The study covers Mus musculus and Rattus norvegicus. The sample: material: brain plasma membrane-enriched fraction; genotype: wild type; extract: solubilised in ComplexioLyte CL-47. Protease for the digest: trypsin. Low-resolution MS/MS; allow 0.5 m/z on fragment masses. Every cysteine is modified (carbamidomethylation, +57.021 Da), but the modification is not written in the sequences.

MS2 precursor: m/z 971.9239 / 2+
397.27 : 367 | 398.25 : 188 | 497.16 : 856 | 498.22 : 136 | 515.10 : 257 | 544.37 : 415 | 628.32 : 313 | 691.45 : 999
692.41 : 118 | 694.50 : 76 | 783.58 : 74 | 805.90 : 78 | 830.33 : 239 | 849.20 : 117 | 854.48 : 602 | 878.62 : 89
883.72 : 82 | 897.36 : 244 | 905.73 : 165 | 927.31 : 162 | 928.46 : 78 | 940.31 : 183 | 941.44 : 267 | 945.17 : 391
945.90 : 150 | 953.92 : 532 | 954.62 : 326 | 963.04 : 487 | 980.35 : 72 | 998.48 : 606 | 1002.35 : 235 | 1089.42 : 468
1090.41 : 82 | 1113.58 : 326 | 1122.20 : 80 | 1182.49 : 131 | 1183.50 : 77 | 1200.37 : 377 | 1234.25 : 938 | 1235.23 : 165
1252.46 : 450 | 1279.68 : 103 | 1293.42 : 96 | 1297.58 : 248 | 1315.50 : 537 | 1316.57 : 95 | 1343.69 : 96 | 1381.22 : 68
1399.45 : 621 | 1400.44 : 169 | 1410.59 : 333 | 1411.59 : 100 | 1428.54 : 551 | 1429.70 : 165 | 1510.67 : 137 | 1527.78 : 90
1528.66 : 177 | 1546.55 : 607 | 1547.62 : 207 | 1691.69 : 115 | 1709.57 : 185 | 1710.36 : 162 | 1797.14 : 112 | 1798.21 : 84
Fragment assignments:
- y3 +YSK, 397.27
- y4 +M(ox), 544.37
- y5 +F, 691.45
- y6 +Y, 854.48
- y7 +S, 941.44
- y8 +G, 998.48
- y9 +D, 1113.58
- y10 +S, 1200.37
- y11 +D, 1315.50
- y12 +L, 1428.54
- y13 +V, 1527.78
- b5, 515.10
- b6 +L, 628.32
- b8 +DS, 830.33
- b9 +D, 945.17
- b10 +G, 1002.35
- b11 +S, 1089.42
- b12 +Y, 1252.46
- b13 +F, 1399.45
- b14 +M(ox), 1546.55
- b15 +Y, 1709.57
- y8-H2O, 980.35
- y10-H2O, 1182.49
- y11-H2O, 1297.58
- y13-NH3, 1510.67
- y14-H2O 2+, 805.90
- b5-H2O, 497.16
- b9-H2O, 927.31
- b14-H2O, 1528.66
- b15-H2O, 1691.69
- parent-H2O 2+, 963.04
- y5 isotope, 692.41
- b11 isotope, 1090.41
- y11 isotope, 1316.57
- b13 isotope, 1400.44
- y12 isotope, 1429.70
- b14 isotope, 1547.62
Peptide call: (fo)-NTATVLDSDGSYFM(ox)YSK (prob. 90%)
PTMs: formylation on the N-terminus and oxidation on M14
Elemental formula: C84H123N19O32S
Error: +1.6 ppm
Observed mass: 1941.833 Da
Order not shown by the fragments: N1-T4, S16-K17